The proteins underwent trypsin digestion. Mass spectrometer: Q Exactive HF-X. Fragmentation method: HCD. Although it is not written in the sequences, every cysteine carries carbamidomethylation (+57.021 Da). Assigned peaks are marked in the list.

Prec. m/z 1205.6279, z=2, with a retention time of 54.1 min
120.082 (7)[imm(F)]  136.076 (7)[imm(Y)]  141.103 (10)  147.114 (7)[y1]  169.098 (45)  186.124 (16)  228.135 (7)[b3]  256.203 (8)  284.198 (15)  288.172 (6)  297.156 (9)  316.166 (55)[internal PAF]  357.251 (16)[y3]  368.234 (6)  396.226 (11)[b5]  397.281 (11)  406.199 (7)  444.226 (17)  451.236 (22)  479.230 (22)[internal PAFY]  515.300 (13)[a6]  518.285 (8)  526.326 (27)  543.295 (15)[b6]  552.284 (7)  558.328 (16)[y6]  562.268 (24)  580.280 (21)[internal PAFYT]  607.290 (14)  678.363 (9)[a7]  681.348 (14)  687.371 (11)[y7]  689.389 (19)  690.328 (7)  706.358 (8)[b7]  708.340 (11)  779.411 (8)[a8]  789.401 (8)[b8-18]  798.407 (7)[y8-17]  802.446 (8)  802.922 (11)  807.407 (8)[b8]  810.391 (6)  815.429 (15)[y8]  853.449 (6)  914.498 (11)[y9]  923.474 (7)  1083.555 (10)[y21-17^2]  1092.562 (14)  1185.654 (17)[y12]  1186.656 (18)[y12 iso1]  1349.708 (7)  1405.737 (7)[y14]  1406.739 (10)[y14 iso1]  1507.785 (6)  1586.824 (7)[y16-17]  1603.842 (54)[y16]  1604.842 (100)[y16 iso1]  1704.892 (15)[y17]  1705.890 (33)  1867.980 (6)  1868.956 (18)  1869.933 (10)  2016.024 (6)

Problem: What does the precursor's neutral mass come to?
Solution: 2409.241 Da, from (m/z − 1.00728) × 2.

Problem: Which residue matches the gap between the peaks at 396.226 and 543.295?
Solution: The gap is 147.069, which matches phenylalanine (F), residue mass 147.068.

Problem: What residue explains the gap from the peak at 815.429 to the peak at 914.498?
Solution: It works out to 99.069, which fits valine (V) (residue mass 99.068).

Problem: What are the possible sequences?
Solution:
1. AGVPAFYTPTGYGTLVQEGGSPIK (99%)